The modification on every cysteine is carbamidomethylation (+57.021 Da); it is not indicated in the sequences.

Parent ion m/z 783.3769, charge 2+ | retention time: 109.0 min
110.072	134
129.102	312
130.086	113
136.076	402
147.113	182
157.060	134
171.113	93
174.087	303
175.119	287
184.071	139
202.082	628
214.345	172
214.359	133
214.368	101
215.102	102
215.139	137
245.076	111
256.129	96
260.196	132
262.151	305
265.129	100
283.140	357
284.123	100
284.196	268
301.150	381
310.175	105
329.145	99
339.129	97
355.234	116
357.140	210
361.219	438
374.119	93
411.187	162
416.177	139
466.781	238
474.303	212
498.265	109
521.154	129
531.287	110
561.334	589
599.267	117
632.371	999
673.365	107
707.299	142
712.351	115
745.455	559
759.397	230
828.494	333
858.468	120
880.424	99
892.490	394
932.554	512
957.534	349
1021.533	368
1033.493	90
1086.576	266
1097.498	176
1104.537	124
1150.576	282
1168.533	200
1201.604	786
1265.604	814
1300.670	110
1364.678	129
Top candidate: NSVDEEM(+15.99)IASIVSR
Est. probability: 0.99
Modified residues: oxidation on M7 | Elemental formula: C63H108N18O26S | Error: -0.7 ppm | Bonds covered: 12 of 13 | Neutral mass: 1564.739 Da
Fragment matches:
| m/z | ion |
|---|---|
| 175.119 | y1+ +R |
| 262.151 | y2+ +S |
| 361.219 | y3+ +V |
| 474.303 | y4+ +I |
| 561.334 | y5+ +S |
| 632.371 | y6+ +A |
| 745.455 | y7+ +I |
| 892.490 | y8+ +M(+15.99) |
| 1021.533 | y9+ +E |
| 1150.576 | y10+ +E |
| 1265.604 | y11+ +D |
| 1364.678 | y12+ +V |
| 202.082 | b2+ +NS |
| 301.150 | b3+ +V |
| 416.177 | b4+ +D |
| 828.494 | y8-CH4SO+ |
| 957.534 | y9-CH4SO+ |
| 1086.576 | y10-CH4SO+ |
| 1201.604 | y11-CH4SO+ |
| 1300.670 | y12-CH4SO+ |
| 184.071 | b2-H2O+ |
| 283.140 | b3-H2O+ |
| 284.123 | b3-NH3+ |
| 174.087 | a2+ |
| 215.102 | int. VD |
| 245.076 | int. DE |
| 374.119 | int. DEE |
| 521.154 | int. DEEM(+15.99) |

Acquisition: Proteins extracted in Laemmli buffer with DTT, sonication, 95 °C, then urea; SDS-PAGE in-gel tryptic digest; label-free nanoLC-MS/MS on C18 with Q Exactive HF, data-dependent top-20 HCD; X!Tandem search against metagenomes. Sample conditions: organism: microbial mat metagenome (Epsilon- and Gammaproteobacteria); material: filamentous microbial biofilm; setting: shallow-water marine gas vent, about 3 m depth; extract: total protein, Laemmli buffer and urea, in-gel trypsin digest; method: label-free nanoLC-MS/MS, C18, Q Exactive HF, data-dependent acquisition. The proteins were cleaved with trypsin.